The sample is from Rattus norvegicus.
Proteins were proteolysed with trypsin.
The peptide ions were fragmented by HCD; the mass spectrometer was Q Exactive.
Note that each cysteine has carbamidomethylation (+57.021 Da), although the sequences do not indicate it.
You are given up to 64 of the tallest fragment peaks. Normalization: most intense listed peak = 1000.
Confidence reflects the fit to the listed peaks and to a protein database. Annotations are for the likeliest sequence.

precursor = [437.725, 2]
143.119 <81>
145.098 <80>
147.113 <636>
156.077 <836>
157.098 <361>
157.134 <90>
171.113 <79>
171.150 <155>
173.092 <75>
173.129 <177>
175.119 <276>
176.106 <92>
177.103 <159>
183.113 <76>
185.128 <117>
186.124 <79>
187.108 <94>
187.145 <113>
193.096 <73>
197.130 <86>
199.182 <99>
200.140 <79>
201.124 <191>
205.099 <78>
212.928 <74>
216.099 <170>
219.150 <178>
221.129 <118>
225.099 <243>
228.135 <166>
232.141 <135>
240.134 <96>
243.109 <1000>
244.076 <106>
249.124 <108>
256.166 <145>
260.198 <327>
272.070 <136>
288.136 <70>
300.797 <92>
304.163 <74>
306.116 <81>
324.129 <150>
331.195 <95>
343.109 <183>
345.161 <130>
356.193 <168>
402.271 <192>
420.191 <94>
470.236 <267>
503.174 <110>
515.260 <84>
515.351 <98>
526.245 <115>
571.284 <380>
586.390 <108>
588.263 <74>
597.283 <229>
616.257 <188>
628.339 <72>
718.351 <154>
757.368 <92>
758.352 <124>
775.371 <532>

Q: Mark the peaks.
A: 243.11 -> y2+, 156.08 -> y1+, 775.37 -> y7+, 571.28 -> y5+, 157.10 -> b2+, 470.24 -> y4+, 225.10 -> y2-H2O+, 356.19 -> y3+, 718.35 -> y6+, 758.35 -> y7-NH3+, 420.19 -> internal GFTN, 757.37 -> y7-H2O+, 304.16 -> b3+

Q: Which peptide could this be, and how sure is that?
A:
1. VGFTNISH (0.99)

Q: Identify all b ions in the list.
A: b2 and b3.